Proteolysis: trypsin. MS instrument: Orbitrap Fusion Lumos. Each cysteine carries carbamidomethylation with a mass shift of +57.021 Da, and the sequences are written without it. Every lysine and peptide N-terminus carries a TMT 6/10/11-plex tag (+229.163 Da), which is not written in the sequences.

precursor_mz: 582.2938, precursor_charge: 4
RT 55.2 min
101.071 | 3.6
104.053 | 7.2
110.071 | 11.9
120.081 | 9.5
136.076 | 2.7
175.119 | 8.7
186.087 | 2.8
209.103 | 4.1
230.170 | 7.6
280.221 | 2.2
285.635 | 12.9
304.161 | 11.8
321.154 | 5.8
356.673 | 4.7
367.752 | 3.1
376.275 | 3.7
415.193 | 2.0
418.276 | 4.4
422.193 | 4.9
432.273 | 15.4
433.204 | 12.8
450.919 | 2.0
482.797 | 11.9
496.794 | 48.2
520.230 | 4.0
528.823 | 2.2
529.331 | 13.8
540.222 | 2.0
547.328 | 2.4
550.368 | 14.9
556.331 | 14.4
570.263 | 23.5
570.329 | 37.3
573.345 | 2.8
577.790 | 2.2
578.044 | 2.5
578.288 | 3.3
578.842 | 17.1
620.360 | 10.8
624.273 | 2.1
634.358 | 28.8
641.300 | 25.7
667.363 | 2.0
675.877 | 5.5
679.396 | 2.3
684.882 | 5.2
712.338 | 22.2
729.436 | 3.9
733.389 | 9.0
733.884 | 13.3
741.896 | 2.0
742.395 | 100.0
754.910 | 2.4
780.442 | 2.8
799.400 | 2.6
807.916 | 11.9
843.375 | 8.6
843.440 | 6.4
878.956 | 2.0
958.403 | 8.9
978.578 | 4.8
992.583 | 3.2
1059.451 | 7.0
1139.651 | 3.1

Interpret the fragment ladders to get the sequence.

Neutral mass 2325.146 Da (precursor m/z 582.2938, 4+).

y series | from C-terminus | start H2O + H+ (19.018):
y1 175.119: +156.101 = R
y2 304.161: +129.042 = E
y3 433.204: +129.043 = E
y4 570.263: +137.059 = H
y5 641.300: +71.037 = A
y6 712.338: +71.038 = A
y7 843.375: +131.037 = M
y8 958.403: +115.028 = D
y9 1059.451: +101.048 = T
Taking the last y ion from MH+ leaves 1266.70 = an unresolved gap

Take a proton (1.007) as the start and read the b series from the N-terminus:
b(n) 992.583: +991.576 = an unresolved gap
b(n) 1139.651: +147.068 = F

The complement of y 1059.451 lies 128.06 from b 1139.651: Q

Result: (991.576 Da)FQTDMAAHEER, incomplete where a mass is shown.

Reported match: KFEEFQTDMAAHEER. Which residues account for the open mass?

[TMT6plex]-K[TMT6plex]FEE accounts for the 991.576 gap (calc. 991.574).
Whole peptide: calculated 2325.147 Da, measured 2325.146.

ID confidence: almost certain
Ion assignments: 175.119 y1; 304.161 y2; 433.204 y3; 570.263 y4; 285.635 y4++; 641.300 y5; 321.154 y5++; 712.338 y6; 356.673 y6++; 843.375 y7; 422.193 y7++; 958.403 y8; 1059.451 y9; 367.752 b2++; 432.273 b3++; 992.583 b4; 496.794 b4++; 1139.651 b5; 570.329 b5++; 634.358 b6++; 684.882 b7++; 742.395 b8++; 807.916 b9++; 843.440 b10++; 878.956 b11++; 415.193 y3-H2O; 624.273 y5-NH3; 675.877 b7-H2O++; 733.389 b8-H2O++; 733.884 b8-NH3++; 799.400 b9-NH3++; 577.790 prec-H2O++++; 209.103 internal AH; 101.071 imm. Q; 104.053 imm. M; 110.071 imm. H; 120.081 imm. F; 230.170 cleaved tag; 578.044 prec-H2O++++ isotope